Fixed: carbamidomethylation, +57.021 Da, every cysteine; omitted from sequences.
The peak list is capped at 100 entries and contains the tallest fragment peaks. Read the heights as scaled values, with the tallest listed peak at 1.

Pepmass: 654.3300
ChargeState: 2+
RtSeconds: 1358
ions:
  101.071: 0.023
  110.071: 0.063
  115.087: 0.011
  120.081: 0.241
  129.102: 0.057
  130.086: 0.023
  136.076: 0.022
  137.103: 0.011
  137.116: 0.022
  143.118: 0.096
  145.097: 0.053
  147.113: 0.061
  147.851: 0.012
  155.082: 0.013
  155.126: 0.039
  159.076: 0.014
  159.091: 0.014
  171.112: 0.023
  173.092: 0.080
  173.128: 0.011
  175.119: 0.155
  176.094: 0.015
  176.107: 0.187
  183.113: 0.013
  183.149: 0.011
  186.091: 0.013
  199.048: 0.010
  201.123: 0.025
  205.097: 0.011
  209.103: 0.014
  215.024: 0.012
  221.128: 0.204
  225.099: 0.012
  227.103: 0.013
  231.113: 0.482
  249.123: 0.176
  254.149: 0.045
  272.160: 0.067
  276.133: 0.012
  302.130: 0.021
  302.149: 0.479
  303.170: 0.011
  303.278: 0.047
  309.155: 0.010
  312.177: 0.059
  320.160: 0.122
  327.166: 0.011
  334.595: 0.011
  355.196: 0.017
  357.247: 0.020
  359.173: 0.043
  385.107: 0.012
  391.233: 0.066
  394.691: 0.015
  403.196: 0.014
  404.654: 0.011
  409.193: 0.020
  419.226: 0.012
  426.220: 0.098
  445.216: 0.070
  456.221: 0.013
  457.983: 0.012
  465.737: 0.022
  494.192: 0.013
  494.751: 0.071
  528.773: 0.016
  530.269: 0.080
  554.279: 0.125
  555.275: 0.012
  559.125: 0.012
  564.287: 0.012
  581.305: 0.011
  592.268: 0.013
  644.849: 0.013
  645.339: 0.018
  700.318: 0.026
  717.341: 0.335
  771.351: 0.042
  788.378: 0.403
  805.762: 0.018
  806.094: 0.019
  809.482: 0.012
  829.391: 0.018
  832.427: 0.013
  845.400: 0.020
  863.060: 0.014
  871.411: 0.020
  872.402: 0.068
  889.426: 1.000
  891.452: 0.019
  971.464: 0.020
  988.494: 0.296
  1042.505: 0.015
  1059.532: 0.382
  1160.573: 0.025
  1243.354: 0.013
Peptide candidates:
  FTAVTAYQNHR (confidence 99%)
Chemical formula: C58H86N18O17; Monoisotopic mass: 1306.6418 Da; Error: +2.8 ppm; Precursor neutral mass: 1306.645 Da
Annotated peaks: {"101.071": "Imm-Q", "110.071": "Imm-H", "120.081": "Imm-F", "136.076": "Imm-Y", "143.118": "AV-CO internal", "145.097": "TA-CO internal", "155.082": "TA-H2O internal", "171.112": "AV internal", "173.092": "TA internal", "173.128": "VT-CO internal", "175.119": "y1", "183.113": "VT-H2O internal", "201.123": "VT internal", "221.128": "a2", "231.113": "b2-H2O", "249.123": "b2", "254.149": "TAV-H2O internal", "272.160": "TAV internal", "302.149": "b3-H2O", "312.177": "y2", "320.160": "b3", "359.173": "y5²⁺", "391.233": "a4", "394.691": "y6²⁺", "409.193": "y3-NH3", "419.226": "b4", "426.220": "y3", "445.216": "y7²⁺", "494.751": "y8²⁺", "530.269": "y9²⁺", "554.279": "y4", "700.318": "y5-NH3", "717.341": "y5", "771.351": "y6-NH3", "788.378": "y6", "871.411": "y7-H2O", "872.402": "y7-NH3", "889.426": "y7", "971.464": "y8-NH3", "988.494": "y8", "1042.505": "y9-NH3", "1059.532": "y9", "1160.573": "y10"}

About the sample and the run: Material from Homo sapiens was analysed. Sample conditions: strain: HEK293; material: cells; extract: total proteome; method: SILAC labelling; fraction: 02. Fragmentation | HCD.